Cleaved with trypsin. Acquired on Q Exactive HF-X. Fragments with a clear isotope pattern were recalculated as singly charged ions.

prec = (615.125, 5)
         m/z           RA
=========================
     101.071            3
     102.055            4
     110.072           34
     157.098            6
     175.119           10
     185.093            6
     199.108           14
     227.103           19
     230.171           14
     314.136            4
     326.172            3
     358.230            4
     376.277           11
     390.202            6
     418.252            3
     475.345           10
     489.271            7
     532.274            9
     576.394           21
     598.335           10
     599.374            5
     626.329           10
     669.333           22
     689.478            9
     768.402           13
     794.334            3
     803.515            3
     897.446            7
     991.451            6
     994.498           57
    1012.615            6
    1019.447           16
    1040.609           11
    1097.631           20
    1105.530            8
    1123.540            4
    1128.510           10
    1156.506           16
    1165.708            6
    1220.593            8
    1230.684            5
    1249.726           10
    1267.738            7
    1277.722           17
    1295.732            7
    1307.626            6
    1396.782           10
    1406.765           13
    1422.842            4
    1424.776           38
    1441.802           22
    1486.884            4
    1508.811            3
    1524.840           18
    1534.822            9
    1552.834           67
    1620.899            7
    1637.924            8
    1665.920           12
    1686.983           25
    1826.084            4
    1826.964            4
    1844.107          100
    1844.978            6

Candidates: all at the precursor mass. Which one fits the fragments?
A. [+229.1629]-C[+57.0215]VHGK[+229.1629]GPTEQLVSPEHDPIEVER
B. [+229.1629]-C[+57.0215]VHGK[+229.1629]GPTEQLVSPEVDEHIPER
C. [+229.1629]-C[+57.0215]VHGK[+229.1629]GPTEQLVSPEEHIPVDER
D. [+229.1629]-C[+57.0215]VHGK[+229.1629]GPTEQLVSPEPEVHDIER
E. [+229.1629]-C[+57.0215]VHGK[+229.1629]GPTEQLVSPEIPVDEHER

D, [+229.1629]-C[+57.0215]VHGK[+229.1629]GPTEQLVSPEPEVHDIER. Matches among the b and y ions: 15 for A, 14 for B, 14 for C, 18 for D and 14 for E.

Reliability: 99%
Interpreted peaks: y1 175.12, y4 532.27, y5 669.33, y6 768.40, y7 897.45, y8 994.50, y9 1123.54, y10 1220.59, y11 1307.63, b1 390.20, b2 489.27, b3 626.33, b5 1040.61, b6 1097.63, b8 1295.73, b9 1424.78, b10 1552.83, b11 1665.92, y9-H2O 1105.53, b8-H2O 1277.72, b9-H2O 1406.77, b10-H2O 1534.82, a3 598.34, a5 1012.62, a8 1267.74, a9 1396.78, a10 1524.84, a11 1637.92, int SP-CO 157.10, int SP 185.09, int PT 199.11, int PE 227.10, int SPE 314.14, int PEV 326.17, Q immonium 101.07, E immonium 102.06, H immonium 110.07, cleaved tag 230.17